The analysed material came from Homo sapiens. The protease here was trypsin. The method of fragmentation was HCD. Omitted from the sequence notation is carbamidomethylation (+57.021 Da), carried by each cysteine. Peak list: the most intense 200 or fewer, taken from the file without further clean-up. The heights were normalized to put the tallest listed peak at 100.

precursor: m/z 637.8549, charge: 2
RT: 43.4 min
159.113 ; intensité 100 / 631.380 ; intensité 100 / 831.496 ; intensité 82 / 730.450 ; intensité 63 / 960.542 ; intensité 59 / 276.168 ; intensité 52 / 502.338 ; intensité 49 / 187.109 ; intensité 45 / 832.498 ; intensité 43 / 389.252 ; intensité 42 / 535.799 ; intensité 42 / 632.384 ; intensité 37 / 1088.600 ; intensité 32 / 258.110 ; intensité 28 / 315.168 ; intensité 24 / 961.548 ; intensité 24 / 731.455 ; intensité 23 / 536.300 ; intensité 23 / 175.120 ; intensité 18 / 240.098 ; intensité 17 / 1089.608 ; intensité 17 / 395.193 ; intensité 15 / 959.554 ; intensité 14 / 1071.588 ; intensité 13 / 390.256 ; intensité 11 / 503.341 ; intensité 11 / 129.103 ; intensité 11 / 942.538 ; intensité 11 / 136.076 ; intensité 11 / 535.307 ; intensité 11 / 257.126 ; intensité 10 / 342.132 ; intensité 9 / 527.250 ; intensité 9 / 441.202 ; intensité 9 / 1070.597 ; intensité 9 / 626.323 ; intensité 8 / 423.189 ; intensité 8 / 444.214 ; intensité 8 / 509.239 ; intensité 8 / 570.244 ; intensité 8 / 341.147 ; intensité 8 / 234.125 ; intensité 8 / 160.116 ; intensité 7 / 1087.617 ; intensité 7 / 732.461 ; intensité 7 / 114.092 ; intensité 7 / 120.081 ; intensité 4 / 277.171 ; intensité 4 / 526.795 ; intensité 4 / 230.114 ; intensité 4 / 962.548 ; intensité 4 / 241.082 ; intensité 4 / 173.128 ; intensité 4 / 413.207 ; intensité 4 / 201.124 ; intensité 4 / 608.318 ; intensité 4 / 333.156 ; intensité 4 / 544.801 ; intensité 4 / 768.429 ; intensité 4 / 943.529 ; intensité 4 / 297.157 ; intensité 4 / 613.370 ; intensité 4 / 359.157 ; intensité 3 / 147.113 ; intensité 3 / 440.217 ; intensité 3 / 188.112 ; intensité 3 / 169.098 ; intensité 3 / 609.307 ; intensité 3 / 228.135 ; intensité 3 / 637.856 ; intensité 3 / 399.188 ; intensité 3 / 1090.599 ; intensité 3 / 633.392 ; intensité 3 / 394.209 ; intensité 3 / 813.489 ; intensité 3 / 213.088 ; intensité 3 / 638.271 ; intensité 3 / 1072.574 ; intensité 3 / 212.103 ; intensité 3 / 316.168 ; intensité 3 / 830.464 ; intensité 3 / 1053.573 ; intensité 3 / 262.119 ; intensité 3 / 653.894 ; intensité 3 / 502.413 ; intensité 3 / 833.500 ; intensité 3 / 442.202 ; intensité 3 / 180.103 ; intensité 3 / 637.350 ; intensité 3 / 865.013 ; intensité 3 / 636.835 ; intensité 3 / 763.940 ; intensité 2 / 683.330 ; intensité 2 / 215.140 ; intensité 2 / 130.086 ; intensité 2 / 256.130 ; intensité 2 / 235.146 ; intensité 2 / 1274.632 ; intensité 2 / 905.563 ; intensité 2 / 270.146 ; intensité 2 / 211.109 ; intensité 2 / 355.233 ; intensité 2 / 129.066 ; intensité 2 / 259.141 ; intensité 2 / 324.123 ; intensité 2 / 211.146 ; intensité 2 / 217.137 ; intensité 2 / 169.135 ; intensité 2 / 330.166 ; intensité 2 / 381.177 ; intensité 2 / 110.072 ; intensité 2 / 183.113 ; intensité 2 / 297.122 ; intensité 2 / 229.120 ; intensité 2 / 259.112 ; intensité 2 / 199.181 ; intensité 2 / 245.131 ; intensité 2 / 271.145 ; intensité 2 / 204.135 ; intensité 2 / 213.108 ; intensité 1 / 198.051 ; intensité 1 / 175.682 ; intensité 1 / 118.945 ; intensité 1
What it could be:
* SVQQ(deam)TVELLTR: almost certain
Modifications: deamidation on Q4 | Calculated monoisotopic mass: 1273.6878 Da | Matched intensity: 78% | Bonds covered: 9 of 10 | Species: Homo sapiens | Observed mass: 1273.695 Da | Order not shown by the fragments: S1-V2
Labelled peaks:
ion	m/z
a2	159.113
a2 M+1	160.116
b2-H2O	169.098
TV-CO internal	173.128
y1	175.120
TV-H2O internal	183.113
b2	187.109
b2 M+1	188.112
TV internal	201.124
VE-H2O internal	211.109
LT internal	215.140
VQ internal	228.135
VE internal	229.120
QQ(deam)-CO internal	230.114
QQ(deam) internal	258.110
QQ(deam) internal M+1	259.112
y2-NH3	259.141
y2	276.168
y2 M+1	277.171
b3-H2O	297.157
b3	315.168
b3 M+1	316.168
Q(deam)TV internal	330.166
QQ(deam)T-H2O internal	341.147
QQ(deam)T internal	359.157
y3	389.252
y3 M+1	390.256
b4	444.214
y4	502.338
y4 M+1	503.341
b5-H2O	527.250
y9-H2O^2	535.799
y9-H2O^2 M+1	536.300
y9^2	544.801
y5-H2O	613.370
b6-H2O	626.323
y5	631.380
y5 M+1	632.384
y5 M+2	633.392
parent^2	637.856
y6	730.450
y6 M+1	731.455
y6 M+2	732.461
y7-H2O	813.489
y7	831.496
y7 M+1	832.498
y7 M+2	833.500
y8-H2O	942.538
y8	960.542
y8 M+1	961.548
y8 M+2	962.548
y9-H2O	1070.597
y9	1088.600
y9 M+1	1089.608